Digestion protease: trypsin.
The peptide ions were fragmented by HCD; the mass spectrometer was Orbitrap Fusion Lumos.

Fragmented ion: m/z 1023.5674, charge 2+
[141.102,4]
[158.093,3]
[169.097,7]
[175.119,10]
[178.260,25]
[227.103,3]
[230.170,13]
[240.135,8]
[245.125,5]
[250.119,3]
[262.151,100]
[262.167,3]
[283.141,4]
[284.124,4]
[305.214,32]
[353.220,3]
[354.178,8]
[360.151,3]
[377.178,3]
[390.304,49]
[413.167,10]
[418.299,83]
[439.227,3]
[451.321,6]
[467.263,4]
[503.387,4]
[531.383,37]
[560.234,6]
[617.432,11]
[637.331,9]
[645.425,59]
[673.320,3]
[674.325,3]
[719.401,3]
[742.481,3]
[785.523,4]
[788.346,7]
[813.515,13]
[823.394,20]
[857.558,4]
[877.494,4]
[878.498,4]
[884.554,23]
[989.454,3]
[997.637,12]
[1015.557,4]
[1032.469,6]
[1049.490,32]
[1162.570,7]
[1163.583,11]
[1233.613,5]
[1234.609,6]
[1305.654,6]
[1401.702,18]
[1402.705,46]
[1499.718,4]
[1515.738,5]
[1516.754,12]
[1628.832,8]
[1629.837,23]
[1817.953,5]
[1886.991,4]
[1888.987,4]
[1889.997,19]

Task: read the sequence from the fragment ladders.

The precursor, m/z 1023.5674 with charge state 2+, has neutral mass 2045.120 Da.

y fragments, read from the C-terminus, starting with one water and one proton (19.018):
y1 175.119: +156.101 = R
y2 262.151: +87.032 = S
y3 377.178: +115.027 = D
y5 637.331: +260.153 = a mass that would fit F + L/I
y(n) 823.394: +186.063 = a mass that would fit W, or A + D, or E + G
y(n) 1049.490: +226.096 = a mass that would fit E + P
y(n) 1162.570: +113.080 = L/I
y(n) 1233.613: +71.043 = A
y(n) 1401.702: +168.089 = a mass that would fit A + P
y(n) 1515.738: +114.036 = N
y(n) 1628.832: +113.094 = L/I
The last y ion falls 417.30 short of MH+, which corresponds to L/I with the terminal +304.21

The b series goes from the N-terminus, and its starting value is a proton (1.007):
b1 418.299: +417.292 = L/I with the terminal +304.21
b2 531.383: +113.084 = L/I
b3 645.425: +114.042 = N
b4 742.481: +97.056 = P
b5 813.515: +71.034 = A
b6 884.554: +71.039 = A
b7 997.637: +113.083 = L/I

That gives [TMTpro]-LLNPAAL[226.096 Da][186.063 Da][260.153 Da]DSR; these steps do not settle the rest. Each L may be isoleucine.

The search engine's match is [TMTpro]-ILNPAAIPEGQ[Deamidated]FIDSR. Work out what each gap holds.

- PE: calculated 226.095, observed 226.096
- GQ[Deamidated]: calculated 186.064, observed 186.063
- FI: calculated 260.152, observed 260.153
The peptide's calculated mass is 2045.112 Da.

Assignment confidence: near certain
Assigned peaks: 262.151 [y2], 418.299 [b1], 645.425 [b3], 390.304 [a1], 531.383 [b2], 305.214 [tag ion], 1049.490 [y9], 884.554 [b6], 823.394 [y7], 1401.702 [y13], 813.515 [b5], 997.637 [b7], 617.432 [a3], 175.119 [y1], 413.167 [int(PEGQ[Deamidated])], 637.331 [y5], 1628.832 [y15], 354.178 [int(NPAA)], 240.135 [int(PAA)], 1162.570 [y10], 169.097 [int(PA)], 1032.469 [y9-NH3], 560.234 [int(PEGQ[Deamidated]F)], 1234.609 [y11 isotope], 245.125 [y2-NH3], 1233.613 [y11], 1515.738 [y14], 283.141 [int(NPA)], 785.523 [a5], 503.387 [a2], 141.102 [int(PA-CO)], 284.124 [int(PEG)], 158.093 [y1-NH3], 353.220 [int(PAAI)], 227.103 [int(PE)], 360.151 [y3-NH3], 742.481 [b4], 673.320 [int(PEGQ[Deamidated]FI)], 377.178 [y3]